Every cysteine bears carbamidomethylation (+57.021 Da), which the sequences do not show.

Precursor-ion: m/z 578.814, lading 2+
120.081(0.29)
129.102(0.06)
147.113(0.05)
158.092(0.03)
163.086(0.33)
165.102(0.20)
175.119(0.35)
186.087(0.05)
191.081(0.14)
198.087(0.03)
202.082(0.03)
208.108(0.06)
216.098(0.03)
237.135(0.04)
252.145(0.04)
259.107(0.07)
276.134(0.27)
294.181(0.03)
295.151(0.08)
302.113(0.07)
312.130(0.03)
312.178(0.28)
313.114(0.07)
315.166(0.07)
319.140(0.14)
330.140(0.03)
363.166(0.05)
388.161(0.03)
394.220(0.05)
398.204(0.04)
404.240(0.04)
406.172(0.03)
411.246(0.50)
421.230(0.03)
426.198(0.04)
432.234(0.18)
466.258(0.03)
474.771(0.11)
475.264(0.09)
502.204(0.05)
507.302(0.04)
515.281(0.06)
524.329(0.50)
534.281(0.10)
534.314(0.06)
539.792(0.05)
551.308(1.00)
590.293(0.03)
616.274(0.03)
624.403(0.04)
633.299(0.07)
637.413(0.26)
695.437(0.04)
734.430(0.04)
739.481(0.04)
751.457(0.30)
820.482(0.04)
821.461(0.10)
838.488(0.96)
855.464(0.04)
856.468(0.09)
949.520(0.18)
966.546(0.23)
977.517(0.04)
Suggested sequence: [Carbamyl]-FQSNLIVHR
Conf.: near certain, 99%
Could also be: nothing close
Modified residues: carbamylation on the N-terminus; Chemical formula: C51H81N17O14; Calculated monoisotopic mass: 1155.6149 Da; Matched intensity: 66%; Bonds covered: 8 of 8; Neutral mass: 1155.613 Da; Order not shown by the fragments: none
Peaks accounted for: 120.081 = imm(F); 158.092 = y1-NH3+; 163.086 = a1+; 175.119 = y1+; 191.081 = b1+; 198.087 = int(QS-H2O); 202.082 = int(SN); 216.098 = int(QS); 237.135 = int(VH); 295.151 = y2-NH3+; 302.113 = b2-NH3+; 312.130 = int(QSN-H2O); 312.178 = y2+; 315.166 = int(SNL); 319.140 = b2+; 330.140 = int(QSN); 388.161 = b3-H2O+; 394.220 = y3-NH3+; 406.172 = b3+; 411.246 = y3+; 474.771 = y8-H2O++; 475.264 = y8-NH3++; 502.204 = b4-H2O+; 507.302 = y4-NH3+; 524.329 = y4+; 616.274 = b5-NH3+; 633.299 = b5+; 637.413 = y5+; 734.430 = y6-NH3+; 751.457 = y6+; 820.482 = y7-H2O+; 821.461 = y7-NH3+; 838.488 = y7+; 949.520 = y8-NH3+; 966.546 = y8+

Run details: The sample was prepared from Homo sapiens. Experimental condition: clinical group: histologically normal; time: adult; material: CD4+ T cells; extract: basic reversed-phase peptide fractionation; method: basic reversed-phase fractionation, LTQ Orbitrap Elite; fraction: 23. Proteins were cut into peptides with trypsin. Fragment ions were generated by HCD.